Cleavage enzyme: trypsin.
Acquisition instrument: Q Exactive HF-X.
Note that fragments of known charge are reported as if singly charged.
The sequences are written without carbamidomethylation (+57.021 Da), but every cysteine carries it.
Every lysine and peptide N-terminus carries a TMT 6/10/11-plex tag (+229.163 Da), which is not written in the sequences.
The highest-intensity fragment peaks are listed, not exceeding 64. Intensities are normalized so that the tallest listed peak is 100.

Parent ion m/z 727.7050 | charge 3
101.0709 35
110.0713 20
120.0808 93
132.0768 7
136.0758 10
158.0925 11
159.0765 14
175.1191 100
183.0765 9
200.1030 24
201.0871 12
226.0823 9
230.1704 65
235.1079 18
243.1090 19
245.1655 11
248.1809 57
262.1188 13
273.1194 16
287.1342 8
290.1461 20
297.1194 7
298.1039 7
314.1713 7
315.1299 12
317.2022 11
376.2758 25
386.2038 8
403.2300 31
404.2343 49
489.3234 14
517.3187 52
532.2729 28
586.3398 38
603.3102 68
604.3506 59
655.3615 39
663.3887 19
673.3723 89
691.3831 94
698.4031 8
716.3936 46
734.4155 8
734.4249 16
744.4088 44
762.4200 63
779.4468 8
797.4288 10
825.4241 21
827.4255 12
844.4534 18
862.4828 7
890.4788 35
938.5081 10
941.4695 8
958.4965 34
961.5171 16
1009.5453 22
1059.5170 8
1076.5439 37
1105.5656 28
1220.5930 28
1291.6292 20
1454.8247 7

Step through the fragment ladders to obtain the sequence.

Given a precursor m/z of 727.7050 and a charge of 3+, the neutral mass equals 2180.093 Da.

y ions read from the C-terminal end; the starting point is water plus a proton (19.018):
y1 175.1191: +156.1013 = R
y2 290.1461: +115.0270 = D
y3 403.2300: +113.0839 = L/I
y4 532.2729: +129.0429 = E
y5 603.3102: +71.0373 = A
y6 716.3936: +113.0834 = L/I
y7 844.4534: +128.0598 = Q
y8 958.4965: +114.0431 = N
y9 1105.5656: +147.0691 = F
y10 1220.5930: +115.0274 = D
y11 1291.6292: +71.0362 = A
What is left from the last y ion to MH+: 889.47 = a gap (residues unknown)

b series read N-terminus first; origin at a proton (1.007):
b1 317.2022: +316.1949 = S with the terminal +229.16
b2 404.2343: +87.0321 = S
b3 517.3187: +113.0844 = L/I
b4 604.3506: +87.0319 = S
b5 691.3831: +87.0325 = S
b6 762.4200: +71.0369 = A
b7 890.4788: +128.0588 = Q
b8 961.5171: +71.0383 = A
b9 1076.5439: +115.0268 = D

Matched peptide: SSLSSAQADFNQLAELDR. Calculated mass: 2180.091 Da. Note that the steps do not separate L from I.

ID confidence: very high
Identified fragments:
* 175.1191 = y1 +R
* 290.1461 = y2 +D
* 403.2300 = y3 +L
* 532.2729 = y4 +E
* 603.3102 = y5 +A
* 716.3936 = y6 +L
* 844.4534 = y7 +Q
* 958.4965 = y8 +N
* 1105.5656 = y9 +F
* 1220.5930 = y10 +D
* 1291.6292 = y11 +A
* 317.2022 = b1 +S
* 404.2343 = b2 +S
* 517.3187 = b3 +L
* 604.3506 = b4 +S
* 691.3831 = b5 +S
* 762.4200 = b6 +A
* 890.4788 = b7 +Q
* 961.5171 = b8 +A
* 1076.5439 = b9 +D
* 158.0925 = y1-NH3
* 273.1194 = y2-NH3
* 386.2038 = y3-NH3
* 827.4255 = y7-NH3
* 941.4695 = y8-NH3
* 586.3398 = b4-H2O
* 673.3723 = b5-H2O
* 744.4088 = b6-H2O
* 1059.5170 = b9-NH3
* 489.3234 = a3
* 663.3887 = a5
* 734.4249 = a6
* 862.4828 = a7
* 159.0765 = SA internal
* 183.0765 = AE-H2O internal
* 200.1030 = AQ internal
* 201.0871 = AE internal
* 243.1090 = NQ internal
* 262.1188 = FN internal
* 287.1342 = SAQ internal
* 314.1713 = LAE internal
* 315.1299 = QAD internal
* 101.0709 = imm(Q)
* 120.0808 = imm(F)
* 230.1704 = intact tag